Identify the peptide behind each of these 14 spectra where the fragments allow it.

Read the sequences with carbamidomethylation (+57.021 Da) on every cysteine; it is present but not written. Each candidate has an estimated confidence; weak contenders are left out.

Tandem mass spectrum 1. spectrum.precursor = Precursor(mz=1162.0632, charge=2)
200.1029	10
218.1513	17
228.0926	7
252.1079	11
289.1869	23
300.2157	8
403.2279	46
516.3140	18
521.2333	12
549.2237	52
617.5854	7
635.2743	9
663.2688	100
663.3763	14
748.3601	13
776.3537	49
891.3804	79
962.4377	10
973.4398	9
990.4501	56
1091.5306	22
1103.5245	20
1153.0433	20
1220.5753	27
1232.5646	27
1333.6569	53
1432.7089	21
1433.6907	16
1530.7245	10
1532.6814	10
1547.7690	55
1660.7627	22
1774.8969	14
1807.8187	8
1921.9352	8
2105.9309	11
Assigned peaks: none made
Call: no peptide assigned
Observed mass: 2322.112 Da

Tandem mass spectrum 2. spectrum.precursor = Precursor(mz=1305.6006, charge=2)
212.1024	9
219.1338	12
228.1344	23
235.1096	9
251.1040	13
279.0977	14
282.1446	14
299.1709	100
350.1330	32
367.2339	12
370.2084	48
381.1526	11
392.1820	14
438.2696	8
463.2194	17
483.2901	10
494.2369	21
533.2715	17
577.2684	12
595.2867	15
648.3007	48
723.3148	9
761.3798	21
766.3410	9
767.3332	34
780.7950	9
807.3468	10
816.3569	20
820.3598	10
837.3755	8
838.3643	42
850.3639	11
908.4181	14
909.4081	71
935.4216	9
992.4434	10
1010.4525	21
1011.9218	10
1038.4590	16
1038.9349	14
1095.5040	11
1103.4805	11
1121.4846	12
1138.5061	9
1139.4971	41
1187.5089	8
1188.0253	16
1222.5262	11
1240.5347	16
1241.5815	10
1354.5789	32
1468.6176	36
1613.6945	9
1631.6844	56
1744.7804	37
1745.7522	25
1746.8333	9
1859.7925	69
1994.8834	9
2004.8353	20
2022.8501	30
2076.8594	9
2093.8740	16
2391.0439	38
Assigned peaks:
219.13 y(2) +LS
381.15 b(4)
494.24 b(5) +L
595.29 b(6) +T
767.33 b(8) +GD
838.36 b(9) +A
909.41 b(10) +A
1010.45 b(11) +T
1139.50 b(12) +E
1240.53 b(13) +T
1354.58 b(14) +N
1468.62 b(15) +N
1631.68 b(16) +Y
816.36 b(16)²⁺
1744.78 b(17) +I
1859.79 b(18) +D
2022.85 b(19) +Y
1011.92 b(19)²⁺
2093.87 b(20) +A
577.27 b(6)-H2O
820.36 b(9)-H2O
992.44 b(11)-H2O
1121.48 b(12)-H2O
1222.53 b(13)-H2O
1613.69 b(16)-H2O
807.35 b(16)-H2O²⁺
2004.84 b(19)-H2O
2076.86 b(20)-NH3
1038.46 b(20)-H2O²⁺
1038.93 b(20)-NH3²⁺
1095.50 b(21)-NH3²⁺
1188.03 b(23)-NH3²⁺
228.13 internal IN
235.11 internal YA
251.10 internal DY-CO
279.10 internal DY
299.17 internal AIN
350.13 internal DYA
370.21 internal AINA
392.18 internal YID
463.22 internal IDYA
Call: AN[Deamidated]HGLTGDAATETNNYIDYAINALS
Match confidence: fairly high
Modified residues: deamidation on N2
Cleavages seen: 17 of 24
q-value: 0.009
Observed mass: 2609.187 Da

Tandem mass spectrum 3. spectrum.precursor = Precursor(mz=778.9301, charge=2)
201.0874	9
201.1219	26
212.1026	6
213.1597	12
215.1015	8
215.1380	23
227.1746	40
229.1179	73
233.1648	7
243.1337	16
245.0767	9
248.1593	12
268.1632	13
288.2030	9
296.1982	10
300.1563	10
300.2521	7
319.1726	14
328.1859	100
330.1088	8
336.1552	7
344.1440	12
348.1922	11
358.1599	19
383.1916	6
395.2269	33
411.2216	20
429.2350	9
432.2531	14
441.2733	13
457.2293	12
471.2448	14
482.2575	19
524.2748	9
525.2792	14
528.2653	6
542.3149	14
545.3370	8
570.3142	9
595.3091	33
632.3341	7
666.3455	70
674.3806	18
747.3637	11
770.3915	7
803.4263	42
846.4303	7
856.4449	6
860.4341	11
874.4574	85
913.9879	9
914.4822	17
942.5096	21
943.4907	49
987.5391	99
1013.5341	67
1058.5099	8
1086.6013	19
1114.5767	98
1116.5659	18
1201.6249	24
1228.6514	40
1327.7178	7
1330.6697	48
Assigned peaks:
248.16 y(2) +TK
395.23 y(3) +F
524.27 y(4) +E
595.31 y(5) +A
666.35 y(6) +A
942.51 y(8) +YL
1013.53 y(9) +A
1114.58 y(10) +T
229.12 b(2) +LD
328.19 b(3) +V
441.27 b(4) +L
542.31 b(5) +T
201.12 a(2)
336.16 internal TAY
348.19 internal AYL
429.24 internal DVLT
525.28 y(4)+i
Call: LDVLTAYLAAEFTK with an M+2 precursor
Match confidence: high
Modified residues: none
Cleavages seen: 10 of 13
Observed mass: 1555.846 Da (M+2 peak)

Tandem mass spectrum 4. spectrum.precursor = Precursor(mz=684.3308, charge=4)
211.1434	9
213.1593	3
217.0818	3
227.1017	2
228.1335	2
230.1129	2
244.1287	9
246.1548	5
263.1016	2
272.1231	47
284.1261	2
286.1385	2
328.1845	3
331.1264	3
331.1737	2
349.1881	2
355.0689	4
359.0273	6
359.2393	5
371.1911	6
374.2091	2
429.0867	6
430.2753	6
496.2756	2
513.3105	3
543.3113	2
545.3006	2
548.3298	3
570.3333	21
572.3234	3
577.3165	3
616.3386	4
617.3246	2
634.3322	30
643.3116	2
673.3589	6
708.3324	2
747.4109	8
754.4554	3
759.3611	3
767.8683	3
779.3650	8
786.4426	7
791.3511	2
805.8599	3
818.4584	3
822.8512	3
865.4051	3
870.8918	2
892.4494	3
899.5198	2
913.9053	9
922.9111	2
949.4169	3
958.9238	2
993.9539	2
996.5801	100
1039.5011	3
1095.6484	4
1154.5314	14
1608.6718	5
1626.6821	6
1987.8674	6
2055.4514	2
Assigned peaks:
246.15 y(2) +AR
359.24 y(3) +L
430.28 y(4) +A
577.32 y(5) +M[Oxidation]
634.33 y(6) +G
747.41 y(7) +L
374.21 y(7)²⁺
818.46 y(8) +A
545.30 y(11)²⁺ +ISA
217.08 b(2) +SE
331.13 b(3) +N
822.85 b(16)²⁺
922.91 b(18)²⁺ +IS
993.95 b(20)²⁺ +AA
513.31 y(5)-CH4SO
570.33 y(6)-CH4SO
754.46 y(8)-CH4SO
1626.68 b(16)-H2O
870.89 b(17)-NH3²⁺
913.91 b(18)-H2O²⁺
949.42 b(19)-H2O²⁺
230.11 internal SAA
Call: SENVFDHFGAGHASTSISAALGM[Oxidation]ALAR with an M+1 precursor
Match confidence: fairly high
Modified residues: oxidation on M23
Cleavages seen: 11 of 26
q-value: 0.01
Observed mass: 2733.294 Da (M+1 peak)

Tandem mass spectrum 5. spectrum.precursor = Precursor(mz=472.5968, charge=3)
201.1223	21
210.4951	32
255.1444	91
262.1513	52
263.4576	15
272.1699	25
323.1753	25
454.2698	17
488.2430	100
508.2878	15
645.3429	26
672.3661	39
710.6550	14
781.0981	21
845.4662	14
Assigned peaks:
262.15 y(2) +SR
488.24 y(4) +PE
672.37 y(6) +AI
508.29 b(5)
645.34 b(6) +H
323.18 b(6)²⁺
Call: TGHLVHVAIPESR
Match confidence: fairly high
Modified residues: none
Cleavages seen: 5 of 12
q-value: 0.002
Observed mass: 1414.769 Da
Termini: one end was not made by the enzyme

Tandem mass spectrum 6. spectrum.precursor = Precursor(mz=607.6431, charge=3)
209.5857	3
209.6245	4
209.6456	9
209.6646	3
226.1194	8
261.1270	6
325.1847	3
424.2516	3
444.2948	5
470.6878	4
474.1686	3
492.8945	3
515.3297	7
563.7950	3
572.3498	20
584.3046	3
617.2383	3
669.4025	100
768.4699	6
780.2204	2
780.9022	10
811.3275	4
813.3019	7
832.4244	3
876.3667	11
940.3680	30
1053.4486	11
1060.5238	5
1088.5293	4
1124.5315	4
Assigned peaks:
444.29 y(4)
515.33 y(5) +A
572.35 y(6) +G
669.40 y(7) +P
768.47 y(8) +V
780.90 y(15)²⁺
261.13 b(2) +LM[Oxidation]
811.33 b(7)
940.37 b(8) +E
1053.45 b(9) +I
876.37 b(8)-CH4SO
1088.53 b(10)-CH4SO
226.12 internal PGA
325.18 internal VPGA
424.25 internal PGAVV
Call: LM[Oxidation]VEDGQEIVPGAVVAR + a sodium ion in place of a proton (+21.982 Da) (site open)
Match confidence: fairly high
Observed mass: 1819.907 Da

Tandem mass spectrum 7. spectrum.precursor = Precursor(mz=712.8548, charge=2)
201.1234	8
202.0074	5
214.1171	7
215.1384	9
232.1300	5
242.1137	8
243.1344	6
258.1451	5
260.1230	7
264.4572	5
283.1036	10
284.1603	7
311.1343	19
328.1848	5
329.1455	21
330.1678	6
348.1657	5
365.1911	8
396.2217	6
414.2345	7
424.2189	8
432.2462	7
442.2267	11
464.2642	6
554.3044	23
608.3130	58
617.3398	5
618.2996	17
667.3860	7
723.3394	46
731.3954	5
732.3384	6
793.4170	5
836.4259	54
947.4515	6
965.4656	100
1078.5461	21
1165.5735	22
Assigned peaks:
365.19 y(2) +W[Trp->Kynurenin]R
464.26 y(3) +V
608.31 y(5) +GS
723.34 y(6) +D
836.43 y(7) +L
965.47 y(8) +E
1078.55 y(9) +I
1165.57 y(10) +S
260.12 b(3) +TGT
348.17 y(2)-NH3
947.45 y(8)-H2O
242.11 b(3)-H2O
329.15 b(4)-H2O
442.23 b(5)-H2O
232.13 a(3)
201.12 internal SI
215.14 internal IE-CO
243.13 internal IE
Call: TGTSIELDGSVW[Trp->Kynurenin]R
Match confidence: fairly high
Modified residues: oxidation to kynurenine on W12
Cleavages seen: 8 of 12
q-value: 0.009
Observed mass: 1423.695 Da

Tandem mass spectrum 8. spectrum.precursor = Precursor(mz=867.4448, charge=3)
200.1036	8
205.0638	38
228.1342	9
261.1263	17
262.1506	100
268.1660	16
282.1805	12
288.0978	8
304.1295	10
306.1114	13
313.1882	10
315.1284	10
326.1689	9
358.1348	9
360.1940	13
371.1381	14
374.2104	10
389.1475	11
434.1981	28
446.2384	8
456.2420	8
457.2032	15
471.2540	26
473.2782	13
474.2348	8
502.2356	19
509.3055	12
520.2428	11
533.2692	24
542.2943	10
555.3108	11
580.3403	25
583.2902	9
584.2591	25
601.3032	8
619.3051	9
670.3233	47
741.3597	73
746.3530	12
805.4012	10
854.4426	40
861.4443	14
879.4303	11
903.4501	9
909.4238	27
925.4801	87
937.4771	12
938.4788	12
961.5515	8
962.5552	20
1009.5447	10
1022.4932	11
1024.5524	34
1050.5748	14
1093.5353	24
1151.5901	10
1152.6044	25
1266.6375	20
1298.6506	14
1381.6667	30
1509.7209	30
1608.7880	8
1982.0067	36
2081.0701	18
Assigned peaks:
374.21 y(4)
471.25 y(5) +P
542.29 y(6) +A
1050.57 y(11)
584.26 b(5)
909.42 b(8) +PLD
1022.49 b(9) +L
1093.54 b(10) +A
861.44 prec-NH3³⁺
Call: NAHNFPLDLAAGEQAPVALQAPAING with an M+1 precursor
Match confidence: fairly high
Modified residues: none
Cleavages seen: 8 of 25
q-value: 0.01
Observed mass: 2599.313 Da (M+1 peak)

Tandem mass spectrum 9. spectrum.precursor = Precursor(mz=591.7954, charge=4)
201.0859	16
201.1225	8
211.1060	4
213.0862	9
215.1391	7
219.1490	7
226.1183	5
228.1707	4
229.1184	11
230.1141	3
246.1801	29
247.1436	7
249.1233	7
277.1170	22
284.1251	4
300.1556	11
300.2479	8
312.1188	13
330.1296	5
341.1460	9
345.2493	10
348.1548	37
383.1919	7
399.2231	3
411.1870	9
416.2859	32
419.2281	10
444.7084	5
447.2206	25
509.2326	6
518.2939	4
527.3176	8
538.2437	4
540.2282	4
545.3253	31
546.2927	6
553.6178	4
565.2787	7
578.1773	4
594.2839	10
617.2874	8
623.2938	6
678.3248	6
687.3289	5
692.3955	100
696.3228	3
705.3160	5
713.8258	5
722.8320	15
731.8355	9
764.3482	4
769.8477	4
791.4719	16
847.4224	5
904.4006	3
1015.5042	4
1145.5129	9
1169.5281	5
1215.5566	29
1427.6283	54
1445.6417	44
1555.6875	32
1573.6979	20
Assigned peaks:
246.18 y(2) +VK
345.25 y(3) +V
416.29 y(4) +A
545.33 y(5) +E
692.40 y(6) +F
791.47 y(7) +V
847.42 y(15)²⁺
201.09 b(2) +EA
330.13 b(3) +E
1445.64 b(13)
1573.70 b(14) +Q
228.17 y(2)-H2O
527.32 y(5)-H2O
312.12 b(3)-H2O
411.19 b(4)-H2O
540.23 b(5)-H2O
1427.63 b(13)-H2O
1555.69 b(14)-H2O
201.12 internal EV-CO
211.11 internal EV-H2O
219.15 internal VF-CO
226.12 internal PQ
229.12 internal EV
247.14 internal VF
249.12 internal FE-CO
277.12 internal FE
300.16 internal AEV
348.15 internal FEA
399.22 internal EAVV
447.22 internal VFEA
Call: EAEVEIPQSVLPDQVFEAVVK + a calcium ion in place of two protons (+37.947 Da) (site open)
Match confidence: fairly high
Observed mass: 2363.152 Da

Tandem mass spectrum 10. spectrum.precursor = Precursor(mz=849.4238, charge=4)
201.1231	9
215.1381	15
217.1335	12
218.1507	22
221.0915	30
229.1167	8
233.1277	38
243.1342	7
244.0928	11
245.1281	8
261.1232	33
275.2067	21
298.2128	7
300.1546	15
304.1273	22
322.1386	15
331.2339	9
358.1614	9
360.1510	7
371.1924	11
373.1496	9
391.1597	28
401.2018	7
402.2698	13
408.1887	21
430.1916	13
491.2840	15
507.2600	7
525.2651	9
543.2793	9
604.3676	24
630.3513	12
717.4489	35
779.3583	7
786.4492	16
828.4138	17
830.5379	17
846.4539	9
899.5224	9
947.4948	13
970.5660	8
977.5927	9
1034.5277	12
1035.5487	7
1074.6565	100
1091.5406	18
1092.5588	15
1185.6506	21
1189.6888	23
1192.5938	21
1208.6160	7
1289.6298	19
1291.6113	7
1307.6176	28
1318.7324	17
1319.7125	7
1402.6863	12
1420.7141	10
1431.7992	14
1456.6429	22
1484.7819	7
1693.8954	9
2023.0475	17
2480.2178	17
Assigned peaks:
275.21 y(2) +KK
491.28 y(4) +TD
604.37 y(5) +I
717.45 y(6) +L
830.54 y(7) +I
977.59 y(8) +F
1074.66 y(9) +P
1318.73 y(11) +DE
1431.80 y(12) +L
221.09 b(2) +GY
298.21 internal AIL
358.16 internal LDE
408.19 internal PYF
Call: GYISPYFATDTERM[Oxidation]EAILDEPFILITDKK with an M+2 precursor
Match confidence: medium
Other contenders: GYISP[Oxidation]YFATDTERMEAILDEPFILITDKK with an M+2 precursor - very low
Localization is not certain.
Observed mass: 3393.666 Da (M+2 peak)

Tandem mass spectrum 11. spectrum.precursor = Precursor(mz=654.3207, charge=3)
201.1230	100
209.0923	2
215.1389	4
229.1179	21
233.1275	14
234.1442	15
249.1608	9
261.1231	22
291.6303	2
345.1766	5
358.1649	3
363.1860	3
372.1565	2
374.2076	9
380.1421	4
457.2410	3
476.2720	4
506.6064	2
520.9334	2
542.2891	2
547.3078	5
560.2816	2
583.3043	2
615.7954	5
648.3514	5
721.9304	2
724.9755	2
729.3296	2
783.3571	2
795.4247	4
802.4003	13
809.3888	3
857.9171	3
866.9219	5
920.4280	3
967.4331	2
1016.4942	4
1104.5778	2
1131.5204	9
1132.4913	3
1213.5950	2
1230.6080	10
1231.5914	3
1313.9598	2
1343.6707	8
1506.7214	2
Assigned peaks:
234.14 y(2) +SK
363.19 y(3) +E
476.27 y(4) +L
547.31 y(5) +A
648.35 y(6) +T
795.42 y(7) +F
1131.52 y(10) +D[Cation:Na]AQ
1230.61 y(11) +V
615.80 y(11)²⁺
1343.67 y(12) +I
1506.72 y(13) +Y
802.40 y(14)²⁺ +P
866.92 y(15)²⁺ +E
229.12 b(2) +DI
358.16 b(3) +E
967.43 b(8)
345.18 y(3)-H2O
857.92 y(15)-H2O²⁺
201.12 a(2)
233.13 internal PY-CO
261.12 internal PY
374.21 internal PYI
Call: DIEPYIVDAQFTALESK + a sodium ion in place of a proton (+21.982 Da) (site open)
Match confidence: fairly high
Observed mass: 1959.940 Da

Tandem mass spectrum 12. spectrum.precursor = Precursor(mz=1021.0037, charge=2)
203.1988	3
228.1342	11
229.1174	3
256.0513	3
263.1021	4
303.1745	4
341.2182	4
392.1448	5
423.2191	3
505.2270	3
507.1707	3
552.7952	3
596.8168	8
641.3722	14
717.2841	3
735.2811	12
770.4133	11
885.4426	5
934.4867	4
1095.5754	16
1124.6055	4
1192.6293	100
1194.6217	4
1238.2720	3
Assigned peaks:
303.17 y(2) +QR
641.37 y(5) +PQI
770.41 y(6) +E
885.44 y(7) +D
1095.58 y(9) +PL
1192.63 y(10) +P
596.82 y(10)²⁺
229.12 b(2) +ID
505.23 b(4) +FE
735.28 b(6) +DD
263.10 internal DF
392.14 internal DFE
423.22 internal DLPP
507.17 internal DFED
Call: IDFEDDLPPLDEPQIQR with an M+1 precursor
Match confidence: high
Modified residues: none
Cleavages seen: 9 of 16
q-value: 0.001
Observed mass: 2039.993 Da (M+1 peak)

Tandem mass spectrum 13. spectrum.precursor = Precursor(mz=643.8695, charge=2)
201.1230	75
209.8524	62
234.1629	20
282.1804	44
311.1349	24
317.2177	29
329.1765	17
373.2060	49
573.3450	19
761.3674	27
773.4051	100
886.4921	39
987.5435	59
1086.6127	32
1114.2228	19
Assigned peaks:
317.22 y(3) +AVK
886.49 y(9)
987.54 y(10) +T
1086.61 y(11) +V
201.12 b(2) +VT
282.18 b(3)-H2O
Call: VTVTLN[Deamidated]GANVAVK
Match confidence: medium
Other contenders: VTVTLNGAN[Deamidated]VAVK - very low
Localization is not certain.
Observed mass: 1285.724 Da

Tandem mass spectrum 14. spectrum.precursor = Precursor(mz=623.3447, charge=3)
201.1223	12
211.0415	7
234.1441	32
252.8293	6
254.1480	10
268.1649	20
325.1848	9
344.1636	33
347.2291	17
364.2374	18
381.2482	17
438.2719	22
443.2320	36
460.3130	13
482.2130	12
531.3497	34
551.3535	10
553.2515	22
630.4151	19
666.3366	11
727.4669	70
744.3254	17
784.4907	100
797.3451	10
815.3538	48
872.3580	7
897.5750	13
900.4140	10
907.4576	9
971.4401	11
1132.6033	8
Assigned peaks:
234.14 y(2) +SK
347.23 y(3) +I
460.31 y(4) +L
531.35 y(5) +A
630.42 y(6) +V
727.47 y(7) +P
364.24 y(7)²⁺
784.49 y(8) +G
897.58 y(9) +L
254.15 b(3) +GVP
900.41 b(9)
971.44 b(10) +A
201.12 internal IS
268.16 internal LGP
325.18 internal GPVA
344.16 internal PVM[Oxidation]
381.25 internal PVAL
443.23 internal VPVM[Oxidation]
Call: GVPVM[Oxidation]VN[Deamidated]GEALGPVALISK
Match confidence: fairly high
Modified residues: oxidation on M5 and deamidation on N7
Cleavages seen: 10 of 18
Observed mass: 1867.012 Da

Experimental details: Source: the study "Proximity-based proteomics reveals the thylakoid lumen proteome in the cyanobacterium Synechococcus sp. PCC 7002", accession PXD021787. Organisms in this study: Synechococcus sp. and Picosynechococcus sp. PCC 7002. APEX2 proximity labelling was used to map the thylakoid lumen proteome of the cyanobacterium Synechococcus sp. PCC 7002. Biotinylated proteins from cells expressing lumen-targeted PsbU-APEX2 were compared with those from cells expressing cytoplasmic GFP-APEX2 (two independent samples each) by label-free proteomics. The digestion used trypsin. Spectrometer: Q Exactive HF-X. Fragment peaks have been charge-reduced to 1+ wherever their charge could be determined.